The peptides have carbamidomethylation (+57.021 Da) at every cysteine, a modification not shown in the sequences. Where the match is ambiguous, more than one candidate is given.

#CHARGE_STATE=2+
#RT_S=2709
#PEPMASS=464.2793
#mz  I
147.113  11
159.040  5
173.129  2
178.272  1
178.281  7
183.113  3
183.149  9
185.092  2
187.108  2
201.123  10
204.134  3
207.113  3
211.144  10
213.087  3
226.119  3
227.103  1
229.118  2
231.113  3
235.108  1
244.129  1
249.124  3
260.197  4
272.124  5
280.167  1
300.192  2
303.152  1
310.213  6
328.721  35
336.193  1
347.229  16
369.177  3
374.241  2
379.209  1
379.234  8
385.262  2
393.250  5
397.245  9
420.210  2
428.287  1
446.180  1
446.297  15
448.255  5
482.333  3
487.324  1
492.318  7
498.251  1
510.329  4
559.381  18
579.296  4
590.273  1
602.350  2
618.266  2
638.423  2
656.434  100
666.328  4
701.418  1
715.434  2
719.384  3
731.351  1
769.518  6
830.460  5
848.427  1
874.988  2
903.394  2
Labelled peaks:
y1	147.113
b1	159.040
int. SI-CO	173.129
int. SI-H2O	183.113
int. LP-CO	183.149
int. VS	187.108
int. SI	201.123
int. LP	211.144
a2	244.129
y2	260.197
b2	272.124
int. LVS	300.192
int. PLV	310.213
y6^2+	328.721
y3	347.229
b3	369.177
y7^2+	385.262
int. PLVS	397.245
y4-H2O	428.287
y4	446.297
int. PLVSI	510.329
y5	559.381
y6-H2O	638.423
y6	656.434
y7	769.518
Peptide call: [Carbamyl]-DLPLVSIK [fairly high, 90%]
Molecular formula: C42H74N10O13
Error: +0.4 ppm
Explained intensity: 73%
Protein: Centrosomal protein of 78 kDa (CEP78, Q5JTW2)
Location: 67-74
Organism: Homo sapiens
Residues the ladder does not order: none

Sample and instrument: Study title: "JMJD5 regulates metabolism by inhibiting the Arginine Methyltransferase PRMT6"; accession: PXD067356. Species listed for the study: Homo sapiens and Mus musculus. PAC digest on HILIC beads (KingFisher) with trypsin; nanoLC on 25 cm Aurora C18 column, 70 min gradient; Orbitrap Fusion Lumos, DIA mode (45 windows). For digestion, trypsin was used. The fragmentation method was HCD, and the measurements were made on Orbitrap Fusion Lumos.